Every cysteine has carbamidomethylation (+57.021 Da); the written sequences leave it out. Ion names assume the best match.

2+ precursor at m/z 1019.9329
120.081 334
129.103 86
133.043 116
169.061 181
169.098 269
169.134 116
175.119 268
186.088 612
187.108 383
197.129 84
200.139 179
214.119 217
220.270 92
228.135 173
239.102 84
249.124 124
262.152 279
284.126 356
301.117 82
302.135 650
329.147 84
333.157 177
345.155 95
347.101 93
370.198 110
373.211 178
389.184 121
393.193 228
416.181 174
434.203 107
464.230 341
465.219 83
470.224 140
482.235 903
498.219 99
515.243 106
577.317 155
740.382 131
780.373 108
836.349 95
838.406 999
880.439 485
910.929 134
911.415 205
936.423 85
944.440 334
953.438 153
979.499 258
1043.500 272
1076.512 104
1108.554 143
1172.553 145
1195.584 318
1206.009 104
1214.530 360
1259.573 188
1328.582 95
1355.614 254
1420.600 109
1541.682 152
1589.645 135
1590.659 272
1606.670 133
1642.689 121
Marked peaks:
- y1+, 175.12
- y2+, 262.15
- y3+, 393.19
- y4+, 464.23
- y5+, 577.32
- y6+, 740.38
- y8+, 944.44
- y9+, 1043.50
- y10+, 1172.55
- y11+, 1259.57
- b2+, 186.09
- b3+, 333.16
- b4+, 434.20
- y8-CH4SO+, 880.44
- y10-CH4SO+, 1108.55
- y11-CH4SO+, 1195.58
- y12-CH4SO+, 1355.61
- y14-CH4SO+, 1541.68
- b2-NH3+, 169.06
- GEC internal, 347.10
- immonium F, 120.08
- immonium C(cam), 133.04
Top candidate: ANFTGECSEVGM[+15.9949]YLAMSR
Estimated probability: 0.99
Modified residues: oxidation on M12; Monoisotopic mass: 2037.8594 Da; Mass error: -4.0 ppm; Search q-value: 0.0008; Neutral mass: 2037.851 Da

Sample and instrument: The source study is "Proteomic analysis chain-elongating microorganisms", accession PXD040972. The sample: organism: Clostridium kluyveri-dominated enrichment culture; material: cell pellet; medium: mineral medium. The peptides result from digestion with trypsin. Data were collected with HCD fragmentation on Q Exactive.